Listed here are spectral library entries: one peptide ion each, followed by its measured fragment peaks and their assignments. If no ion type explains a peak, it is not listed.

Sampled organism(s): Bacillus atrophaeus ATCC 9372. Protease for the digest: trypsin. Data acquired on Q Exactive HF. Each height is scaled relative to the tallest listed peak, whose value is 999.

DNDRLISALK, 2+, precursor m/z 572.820
84.081 627 Imm-K-NH3
86.097 999 Imm-L/I
88.039 49 a1
129.102 998 y1-H2O
130.086 397 y1-NH3
147.112 697 y1
242.186 62 y2-H2O
260.195 233 y2
299.138 393 b5-NH3++
400.774 65 y7++
418.262 108 y4
515.305 218 y9++
564.306 69 prec-NH3++
614.292 97 b5
727.367 130 b6
796.388 113 b7-H2O
814.397 151 b7
857.443 165 a8
885.440 530 b8
970.526 284 a9
998.530 395 b9
Confidence: 99%